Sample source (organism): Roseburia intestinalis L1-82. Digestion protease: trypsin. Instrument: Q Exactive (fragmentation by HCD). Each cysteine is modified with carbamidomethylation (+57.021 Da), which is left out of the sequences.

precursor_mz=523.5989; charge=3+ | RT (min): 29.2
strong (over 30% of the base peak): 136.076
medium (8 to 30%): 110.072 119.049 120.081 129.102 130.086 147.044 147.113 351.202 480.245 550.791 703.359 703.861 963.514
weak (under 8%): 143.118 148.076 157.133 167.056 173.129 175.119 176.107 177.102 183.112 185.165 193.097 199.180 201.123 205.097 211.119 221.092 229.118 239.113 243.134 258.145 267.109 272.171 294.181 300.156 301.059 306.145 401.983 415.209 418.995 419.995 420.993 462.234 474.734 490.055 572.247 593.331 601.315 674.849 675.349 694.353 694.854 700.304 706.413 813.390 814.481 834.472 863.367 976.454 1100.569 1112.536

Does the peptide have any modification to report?
Modifications to report: none.

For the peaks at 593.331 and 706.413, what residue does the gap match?
They sit 113.082 apart, and that matches leucine or isoleucine (L/I) (residue mass 113.084).

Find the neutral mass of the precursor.
1567.775 Da, which is the difference m/z − 1.00728 multiplied by 3.

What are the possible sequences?
#1 YGFTHEQIIEGFK - 99%

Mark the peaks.
imm(H) 110.072 | imm(F) 120.081 | y1-H2O 129.102 | y1-NH3 130.086 | imm(Y) 136.076 | y1 147.113 | y3^2 176.107 | int GF-CO 177.102 | a2 193.097 | int GF 205.097 | int TH-CO 211.119 | b2 221.092 | int TH 239.113 | int IE 243.134 | int HE 267.109 | y2 294.181 | int IEG 300.156 | int GFT 306.145 | y3 351.202 | y4-H2O 462.234 | y4 480.245 | y9^2 550.791 | y5 593.331 | y10^2 601.315 | y11^2 674.849 | y12-H2O^2 694.353 | y12^2 703.359 | y12^2 isotope 703.861 | y6 706.413 | y7 834.472 | b7 863.367 | y8 963.514 | b8 976.454 | y9 1100.569

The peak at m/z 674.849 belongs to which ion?
Ion y11^2 is the peak at m/z 674.849: the last 11 residues (FTHEQIIEGFK), charge 2+.

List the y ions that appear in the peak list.
y1, y2, y3, y4, y5, y6, y7, y8, y9, y10, y11 and y12.

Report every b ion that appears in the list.
b2, b7 and b8.

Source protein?
Diaminopimelate decarboxylase (lysA, A0AAQ2U997), residues 163 to 175 (shared; other genes: 1).